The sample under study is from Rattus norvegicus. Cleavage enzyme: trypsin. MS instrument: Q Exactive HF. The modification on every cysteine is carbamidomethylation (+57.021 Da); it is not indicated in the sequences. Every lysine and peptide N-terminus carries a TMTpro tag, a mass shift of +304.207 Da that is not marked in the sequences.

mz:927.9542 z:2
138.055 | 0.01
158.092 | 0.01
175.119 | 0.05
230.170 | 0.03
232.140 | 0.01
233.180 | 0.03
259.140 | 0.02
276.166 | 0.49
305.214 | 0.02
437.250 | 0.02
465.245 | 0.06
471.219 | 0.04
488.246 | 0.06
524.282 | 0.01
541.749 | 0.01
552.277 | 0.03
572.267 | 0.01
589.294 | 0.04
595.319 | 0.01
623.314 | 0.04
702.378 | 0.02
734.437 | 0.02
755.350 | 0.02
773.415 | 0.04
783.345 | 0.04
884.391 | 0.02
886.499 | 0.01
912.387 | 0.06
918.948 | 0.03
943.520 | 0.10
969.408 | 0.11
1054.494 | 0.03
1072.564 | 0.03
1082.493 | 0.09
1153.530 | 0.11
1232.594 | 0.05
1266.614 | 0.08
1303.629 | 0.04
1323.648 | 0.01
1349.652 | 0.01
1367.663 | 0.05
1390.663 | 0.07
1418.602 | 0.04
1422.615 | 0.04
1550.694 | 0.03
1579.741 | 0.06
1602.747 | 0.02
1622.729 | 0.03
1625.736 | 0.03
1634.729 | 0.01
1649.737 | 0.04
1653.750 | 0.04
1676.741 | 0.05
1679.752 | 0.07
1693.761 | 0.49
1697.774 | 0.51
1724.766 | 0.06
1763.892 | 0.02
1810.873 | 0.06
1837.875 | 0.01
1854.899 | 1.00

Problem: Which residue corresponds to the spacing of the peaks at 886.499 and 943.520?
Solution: The match is glycine (G): gap 57.021, residue mass 57.021.

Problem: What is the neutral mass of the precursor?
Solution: 1853.894 Da, the result of (m/z minus 1.00728) times 2.

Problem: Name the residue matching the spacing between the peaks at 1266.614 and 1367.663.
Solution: The step is 101.049; threonine (T) has residue mass 101.048 and matches it.

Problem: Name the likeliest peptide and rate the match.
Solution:
#1 CSACEGLALTPDTR: 99%

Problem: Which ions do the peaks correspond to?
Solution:
precursor 1854.899
y2 276.166
b6 969.408
b8 1153.530
y9 943.520
b7 1082.493
b9 1266.614
y13 1390.663
b12 1579.741
b5 912.387
y4 488.246
b1 465.245
b10 1367.663
y1 175.119
y11 1232.594
y4-17 471.219
b3 623.314
y7 773.415
y12 1303.629
y5 589.294
b4 783.345
precursor-18(2+) 918.948
b2 552.277
y10 1072.564
a7 1054.494
tag ion 305.214
y2-17 259.140
y6 702.378
a1 437.250
a5 884.391
a4 755.350
y8 886.499
b10-18 1349.652
a3 595.319
y5-17 572.267
y1-17 158.092
a2 524.282

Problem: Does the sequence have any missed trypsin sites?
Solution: None were missed.

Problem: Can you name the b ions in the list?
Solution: b1, b2, b3, b4, b5, b6, b7, b8, b9, b10 and b12.

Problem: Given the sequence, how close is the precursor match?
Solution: The theoretical m/z is 927.9541, which gives an error of +0.1 ppm.